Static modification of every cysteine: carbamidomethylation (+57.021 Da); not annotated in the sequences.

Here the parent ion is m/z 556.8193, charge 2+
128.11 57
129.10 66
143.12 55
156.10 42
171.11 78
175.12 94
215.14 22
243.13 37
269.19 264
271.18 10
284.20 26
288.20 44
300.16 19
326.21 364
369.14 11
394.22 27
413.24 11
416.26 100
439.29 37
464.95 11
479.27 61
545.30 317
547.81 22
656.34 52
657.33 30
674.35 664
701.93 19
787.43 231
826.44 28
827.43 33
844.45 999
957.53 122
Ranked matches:
#1 [Acetyl]-LLGLEEQLR (prob. 0.99)
Chemical formula: C49H85N13O16 | Calculated mass: 1111.6237 Da | Precursor mass error: +0.3 ppm | Matched intensity: 97% | Bond coverage: 8 of 8 | From protein: Protein ITPRID2 (ITPRID2, P28290) | Taxon: Homo sapiens | Measured neutral mass: 1111.624 Da
Peak assignments:
mz,ion
844.45,y7
674.35,y5
326.21,b3
545.30,y4
269.19,b2
787.43,y6
957.53,y8
416.26,y3
175.12,y1
171.11,int. LG
479.27,y8++
128.11,a1
143.12,int. LG-CO
656.34,y5-H2O
288.20,y2
156.10,b1
439.29,b4
243.13,int. LE
827.43,y7-NH3
826.44,y7-H2O
394.22,y6++
284.20,int. LGL
547.81,precursor-H2O++
215.14,int. LE-CO
300.16,int. GLE
413.24,int. LGLE
271.18,y2-NH3

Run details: Origin (species): Homo sapiens. The sample was digested using trypsin. Fragmented using HCD.